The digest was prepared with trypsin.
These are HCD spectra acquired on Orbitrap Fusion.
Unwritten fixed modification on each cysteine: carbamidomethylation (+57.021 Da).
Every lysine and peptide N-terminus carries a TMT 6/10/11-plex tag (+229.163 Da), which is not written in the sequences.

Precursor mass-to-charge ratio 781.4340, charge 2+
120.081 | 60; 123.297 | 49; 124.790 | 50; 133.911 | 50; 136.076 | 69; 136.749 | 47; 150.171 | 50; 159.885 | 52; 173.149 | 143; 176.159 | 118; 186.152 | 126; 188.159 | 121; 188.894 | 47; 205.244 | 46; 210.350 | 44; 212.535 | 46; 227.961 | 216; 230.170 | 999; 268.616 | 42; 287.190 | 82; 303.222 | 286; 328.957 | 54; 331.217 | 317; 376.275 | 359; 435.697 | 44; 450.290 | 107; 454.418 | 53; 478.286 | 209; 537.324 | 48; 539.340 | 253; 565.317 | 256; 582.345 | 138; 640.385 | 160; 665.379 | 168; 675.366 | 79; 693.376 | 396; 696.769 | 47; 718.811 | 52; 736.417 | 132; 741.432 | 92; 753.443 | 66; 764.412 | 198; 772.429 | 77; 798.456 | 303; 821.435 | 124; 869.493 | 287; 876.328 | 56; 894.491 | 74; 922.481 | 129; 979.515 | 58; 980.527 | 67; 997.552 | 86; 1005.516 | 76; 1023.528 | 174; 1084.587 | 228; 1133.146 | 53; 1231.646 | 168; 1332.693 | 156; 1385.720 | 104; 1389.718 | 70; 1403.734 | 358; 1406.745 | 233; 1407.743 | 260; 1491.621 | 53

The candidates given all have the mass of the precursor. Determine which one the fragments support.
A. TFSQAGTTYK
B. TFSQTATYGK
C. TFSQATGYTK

A
In terms of matched b and y ions, the counts are 17 for A, 9 for B and 13 for C.

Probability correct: 0.99
Labelled peaks: 376.28 y1, 539.34 y2, 640.39 y3, 741.43 y4, 798.46 y5, 869.49 y6, 997.55 y7, 1084.59 y8, 1231.65 y9, 331.22 b1, 478.29 b2, 565.32 b3, 693.38 b4, 764.41 b5, 821.44 b6, 922.48 b7, 1023.53 b8, 980.53 y7-NH3, 675.37 b4-H2O, 1005.52 b8-H2O, 303.22 a1, 450.29 a2, 537.32 a3, 665.38 a4, 736.42 a5, 894.49 a7, 772.43 precursor-H2O++, 120.08 imm(F), 136.08 imm(Y), 230.17 intact tag